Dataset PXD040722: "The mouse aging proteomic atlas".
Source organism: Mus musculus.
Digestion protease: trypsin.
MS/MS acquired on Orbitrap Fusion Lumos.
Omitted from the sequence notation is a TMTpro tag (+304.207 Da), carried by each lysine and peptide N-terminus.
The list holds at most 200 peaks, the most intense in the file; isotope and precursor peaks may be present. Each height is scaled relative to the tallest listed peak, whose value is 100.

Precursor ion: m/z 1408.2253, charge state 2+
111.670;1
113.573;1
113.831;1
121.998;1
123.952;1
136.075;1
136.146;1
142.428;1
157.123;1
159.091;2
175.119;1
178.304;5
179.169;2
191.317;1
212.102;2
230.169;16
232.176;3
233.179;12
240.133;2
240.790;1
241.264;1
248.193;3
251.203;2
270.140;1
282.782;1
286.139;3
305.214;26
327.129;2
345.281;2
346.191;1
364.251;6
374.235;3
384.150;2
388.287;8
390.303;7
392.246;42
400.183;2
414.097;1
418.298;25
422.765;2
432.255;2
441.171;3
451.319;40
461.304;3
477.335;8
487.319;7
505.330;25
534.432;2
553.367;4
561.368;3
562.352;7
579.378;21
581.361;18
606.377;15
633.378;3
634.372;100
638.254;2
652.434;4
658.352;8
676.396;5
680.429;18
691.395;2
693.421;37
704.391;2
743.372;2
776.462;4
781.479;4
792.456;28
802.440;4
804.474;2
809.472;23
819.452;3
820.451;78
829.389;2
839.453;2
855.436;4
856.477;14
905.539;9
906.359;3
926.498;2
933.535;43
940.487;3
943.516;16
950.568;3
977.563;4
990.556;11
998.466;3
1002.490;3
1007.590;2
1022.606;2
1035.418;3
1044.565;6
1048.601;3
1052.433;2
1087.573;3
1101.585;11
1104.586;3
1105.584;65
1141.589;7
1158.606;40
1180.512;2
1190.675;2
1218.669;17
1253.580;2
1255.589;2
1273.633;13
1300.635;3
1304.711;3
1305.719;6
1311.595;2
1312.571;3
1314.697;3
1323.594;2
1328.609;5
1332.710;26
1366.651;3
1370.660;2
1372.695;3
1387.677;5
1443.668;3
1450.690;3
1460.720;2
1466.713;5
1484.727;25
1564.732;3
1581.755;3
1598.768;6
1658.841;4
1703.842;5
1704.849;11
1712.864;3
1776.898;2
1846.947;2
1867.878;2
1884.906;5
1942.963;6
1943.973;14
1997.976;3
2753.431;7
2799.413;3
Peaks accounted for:
ion	m/z
y1	451.319
y2	579.378
y3	693.421
y4	856.477
y5	943.516
y6	1044.565
y7	1101.585
y8	1158.606
b1	392.246
b2	505.330
b3	634.372
b4	820.451
b5	933.535
b6	990.556
b7	1105.584
b8	1218.669
b9	1332.710
y2-H2O	561.368
y2-NH3	562.352
y3-NH3	676.396
y4-NH3	839.453
y5-NH3	926.498
y8-NH3	1141.589
y11-NH3	1466.713
b2-H2O	487.319
b4-H2O	802.440
b7-H2O	1087.573
b9-H2O	1314.697
a1	364.251
a2	477.335
a3	606.377
a4	792.456
a5	905.539
a8	1190.675
a9	1304.711
int(NP)	212.102
int(IGD)	286.139
int(GDIN)	400.183
imm(Y)	136.075
imm(W)	159.091
whole tag	305.214
Best hit: SLEWIGDINPNNGGTSYNQK (firm, 99%)
Modifications: only the fixed ones | Theoretical neutral mass: 2814.4434 Da | Cleavages seen: 17 of 19 | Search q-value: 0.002 | Neutral mass: 2814.436 Da | Order not shown by the fragments: P10-N12